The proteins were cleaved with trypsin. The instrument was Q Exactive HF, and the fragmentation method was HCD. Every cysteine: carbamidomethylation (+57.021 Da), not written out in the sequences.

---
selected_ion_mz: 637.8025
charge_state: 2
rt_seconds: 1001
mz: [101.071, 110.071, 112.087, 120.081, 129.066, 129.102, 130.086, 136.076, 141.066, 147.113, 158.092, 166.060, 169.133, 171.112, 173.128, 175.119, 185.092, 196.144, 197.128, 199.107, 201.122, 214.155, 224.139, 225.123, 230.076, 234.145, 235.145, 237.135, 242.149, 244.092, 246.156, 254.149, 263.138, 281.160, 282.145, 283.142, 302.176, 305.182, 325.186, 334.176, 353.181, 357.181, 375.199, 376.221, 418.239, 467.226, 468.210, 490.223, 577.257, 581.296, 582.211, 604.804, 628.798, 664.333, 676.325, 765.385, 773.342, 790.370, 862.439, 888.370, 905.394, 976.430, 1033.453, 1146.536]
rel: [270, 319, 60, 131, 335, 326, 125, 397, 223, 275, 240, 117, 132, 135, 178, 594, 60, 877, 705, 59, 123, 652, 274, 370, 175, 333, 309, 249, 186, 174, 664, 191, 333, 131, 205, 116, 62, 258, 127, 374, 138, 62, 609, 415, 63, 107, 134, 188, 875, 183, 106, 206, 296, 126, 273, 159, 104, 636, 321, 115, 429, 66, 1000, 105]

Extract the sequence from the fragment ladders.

Precursor at m/z 637.8025 and 2+, hence neutral mass 1273.590 Da.

y series from the C-terminal end, starting value H2O + H+ (19.018):
y1 175.119: +156.101 = R
y2 246.156: +71.037 = A
y3 375.199: +129.043 = E
y4 490.223: +115.024 = D
y5 577.257: +87.034 = S
y6 676.325: +99.068 = V
y7 790.370: +114.045 = N
y8 905.394: +115.024 = D
y9 976.430: +71.036 = A
y10 1033.453: +57.023 = G
y11 1146.536: +113.083 = L/I
Taking the last y ion from MH+ leaves 128.06 = Q

Match: QLGADNVSDEAR, calculated mass 1273.590 Da. Telling L from I takes more than these masses.

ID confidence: firm
Ion assignments:
- 175.119: y1 +R
- 246.156: y2 +A
- 375.199: y3 +E
- 490.223: y4 +D
- 577.257: y5 +S
- 676.325: y6 +V
- 790.370: y7 +N
- 905.394: y8 +D
- 976.430: y9 +A
- 1033.453: y10 +G
- 1146.536: y11 +L
- 242.149: b2 +QL
- 158.092: y1-NH3
- 773.342: y7-NH3
- 888.370: y8-NH3
- 224.139: b2-H2O
- 225.123: b2-NH3
- 281.160: b3-H2O
- 282.145: b3-NH3
- 353.181: b4-NH3
- 467.226: b5-H2O
- 468.210: b5-NH3
- 101.071: a1
- 214.155: a2
- 628.798: prec-H2O^2
- 129.066: int(GA)
- 171.112: int(LG)
- 230.076: int(DN)
- 244.092: int(GAD)
- 112.087: imm(R-NH3)